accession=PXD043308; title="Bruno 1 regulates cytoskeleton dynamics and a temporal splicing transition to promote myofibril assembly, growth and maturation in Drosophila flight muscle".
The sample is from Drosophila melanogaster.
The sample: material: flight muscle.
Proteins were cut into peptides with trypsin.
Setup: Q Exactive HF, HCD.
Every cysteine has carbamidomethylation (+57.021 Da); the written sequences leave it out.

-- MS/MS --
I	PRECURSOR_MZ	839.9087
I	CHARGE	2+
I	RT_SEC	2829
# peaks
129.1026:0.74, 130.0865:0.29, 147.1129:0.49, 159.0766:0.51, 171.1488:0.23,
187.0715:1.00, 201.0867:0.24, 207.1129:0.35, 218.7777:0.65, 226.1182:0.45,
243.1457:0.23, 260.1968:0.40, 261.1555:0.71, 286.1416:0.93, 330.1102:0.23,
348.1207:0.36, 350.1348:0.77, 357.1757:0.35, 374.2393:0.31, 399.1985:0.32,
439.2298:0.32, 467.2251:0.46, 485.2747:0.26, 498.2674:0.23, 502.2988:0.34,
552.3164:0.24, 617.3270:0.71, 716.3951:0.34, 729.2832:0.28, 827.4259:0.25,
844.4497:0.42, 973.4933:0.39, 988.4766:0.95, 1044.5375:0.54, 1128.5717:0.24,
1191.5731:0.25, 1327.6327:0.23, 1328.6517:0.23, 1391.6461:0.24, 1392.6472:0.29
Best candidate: SFDVNKPGCEVADLK
How sure: 90%
PTMs: only the fixed ones
Formula: C72H115N19O25S
Precursor mass error: -0.2 ppm
Cleavages seen: 4 of 14
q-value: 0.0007
From protein: Eukaryotic translation initiation factor 2 subunit 3 (eIF2gamma, Q24208)
Organism: Drosophila melanogaster
Order not shown by the fragments: S1-D3, V4-K6, P7-D13
Annotation: 147.1129 = y1; 260.1968 = y2; 988.4766 = y9; 350.1348 = b3; 129.1026 = y1-H2O; 130.0865 = y1-NH3; 207.1129 = a2